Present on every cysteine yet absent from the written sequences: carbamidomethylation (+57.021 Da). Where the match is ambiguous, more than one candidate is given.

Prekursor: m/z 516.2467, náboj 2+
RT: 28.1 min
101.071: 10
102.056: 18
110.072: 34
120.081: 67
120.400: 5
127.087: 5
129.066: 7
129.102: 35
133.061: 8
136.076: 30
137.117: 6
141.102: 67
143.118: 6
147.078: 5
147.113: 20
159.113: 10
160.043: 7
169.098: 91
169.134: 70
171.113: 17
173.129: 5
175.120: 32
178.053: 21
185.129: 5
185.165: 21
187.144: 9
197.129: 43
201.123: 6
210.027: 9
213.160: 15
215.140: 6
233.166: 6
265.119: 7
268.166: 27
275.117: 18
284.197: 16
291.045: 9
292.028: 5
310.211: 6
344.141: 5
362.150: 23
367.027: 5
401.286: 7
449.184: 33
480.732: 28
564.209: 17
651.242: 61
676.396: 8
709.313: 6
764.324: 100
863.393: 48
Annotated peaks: 764.324 = y6, 169.098 = b2, 141.102 = a2, 863.393 = y7, 136.076 = imm(Y), 480.732 = y8^2, 268.166 = b3, 185.129 = y1
Ranked matches:
  APVGDM(ox)PYR(+10) 95%
Modifications: oxidation on M6 and a heavy SILAC label on R9 | Share of listed intensity explained: 35% | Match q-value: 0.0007 | From protein: Zinc finger protein 229 (ZNF229, Q9UJW7) | Neutral mass: 1030.479 Da | Stretches of unproven order: G4-Y8

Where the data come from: The sample: organism: Homo sapiens; hepatitis C virus; strain: Huh7.5; material: cell lysate streptavidin pull-down; extract: biotinylated proteins, streptavidin enrichment, in-gel trypsin digest. Digested with trypsin. Instrument used: Q Exactive. Fragmentation used: HCD.